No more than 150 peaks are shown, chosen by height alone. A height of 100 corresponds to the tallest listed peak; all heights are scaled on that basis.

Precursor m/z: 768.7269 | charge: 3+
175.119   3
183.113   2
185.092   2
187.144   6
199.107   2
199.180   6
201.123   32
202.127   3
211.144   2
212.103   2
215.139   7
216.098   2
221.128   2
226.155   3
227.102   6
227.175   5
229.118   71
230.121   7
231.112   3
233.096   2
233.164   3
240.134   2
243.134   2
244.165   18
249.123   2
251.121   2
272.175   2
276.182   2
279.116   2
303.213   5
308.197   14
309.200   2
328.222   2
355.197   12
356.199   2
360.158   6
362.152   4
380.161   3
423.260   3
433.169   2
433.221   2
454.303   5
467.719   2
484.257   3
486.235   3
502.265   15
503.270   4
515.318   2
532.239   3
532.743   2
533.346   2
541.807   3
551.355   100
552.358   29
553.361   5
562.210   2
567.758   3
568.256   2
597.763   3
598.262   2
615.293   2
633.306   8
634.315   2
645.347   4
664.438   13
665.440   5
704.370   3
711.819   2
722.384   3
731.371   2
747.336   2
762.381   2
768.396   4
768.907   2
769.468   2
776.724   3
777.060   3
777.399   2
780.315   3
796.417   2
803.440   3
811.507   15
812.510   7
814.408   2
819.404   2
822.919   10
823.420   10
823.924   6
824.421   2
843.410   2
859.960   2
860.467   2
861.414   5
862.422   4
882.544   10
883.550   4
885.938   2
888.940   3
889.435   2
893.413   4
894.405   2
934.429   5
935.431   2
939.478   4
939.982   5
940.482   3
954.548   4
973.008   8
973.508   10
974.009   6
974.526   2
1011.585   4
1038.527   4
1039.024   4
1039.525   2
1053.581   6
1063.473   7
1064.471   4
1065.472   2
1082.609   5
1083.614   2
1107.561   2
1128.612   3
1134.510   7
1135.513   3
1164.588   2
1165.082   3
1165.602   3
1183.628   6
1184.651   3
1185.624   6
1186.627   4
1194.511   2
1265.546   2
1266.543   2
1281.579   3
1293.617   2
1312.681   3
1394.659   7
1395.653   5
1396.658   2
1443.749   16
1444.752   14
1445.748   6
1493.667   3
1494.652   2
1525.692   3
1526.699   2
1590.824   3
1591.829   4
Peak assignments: y2 +PK at 244.165; y4 +PL at 454.303; y5 +P at 551.355; y5^2 at 276.182; y6 +I at 664.438; y7 +F at 811.507; y8 +A at 882.544; y9 +E at 1011.585; y11 +GD at 1183.628; y13 +PY at 1443.749; y13^2 at 722.384; y14 +F at 1590.824; y15^2 +K at 859.960; y17^2 +PE at 973.008; y18^2 +M at 1038.527; b2 +VE at 229.118; b3 +M at 360.158; b7 at 861.414; b12^2 at 711.819; b13 +A at 1493.667; b13^2 at 747.336; y2-H2O at 226.155; b7-H2O at 843.410; a2 at 201.123; internal PE-CO at 199.107; internal IP at 211.144; internal PE at 227.102; internal IPP at 308.197; internal PEK at 355.197; internal PYGD at 433.169; internal MPEK at 486.235; internal PEKF at 502.265; internal PYGDE at 562.210; internal PEKFPY at 762.381; a2+i at 202.127; b2+i at 230.121; internal IPP+i at 309.200; internal PEK+i at 356.199; internal PEKF+i at 503.270; y5+i at 552.358; y5+2i at 553.361; y6+i at 665.440; y7+i at 812.510; y15^2+i at 860.467; b7+i at 862.422; y8+i at 883.550; y17^2+i at 973.508; y17^2+2i at 974.009; y18^2+i at 1039.024; y18^2+2i at 1039.525; y13+i at 1444.752; y13+2i at 1445.748; y14+i at 1591.829
Possible peptides:
- VEMPEKFPYGDEAFIPPLPK: confident, 99%
PTMs: none | Molecular formula: C110H162N22O30S | Precursor error: +1.8 ppm | Backbone bonds with an ion: 13 of 19 | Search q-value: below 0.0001 | Source protein: Aconitate hydratase A (aco, O67656) | Location: 427-446 | Precursor neutral mass: 2303.159 Da | Order not shown by the fragments: V1-E2, P4-E5, P8-Y9, G10-D11, P17-L18, P19-K20

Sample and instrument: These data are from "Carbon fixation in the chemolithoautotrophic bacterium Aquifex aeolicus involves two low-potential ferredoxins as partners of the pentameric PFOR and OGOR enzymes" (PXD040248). Species sampled: Aquifex aeolicus. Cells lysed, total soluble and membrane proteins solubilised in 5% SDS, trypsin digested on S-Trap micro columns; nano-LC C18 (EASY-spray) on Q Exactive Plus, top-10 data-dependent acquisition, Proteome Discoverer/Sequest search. The digesting enzyme was trypsin. The fragments were produced by HCD.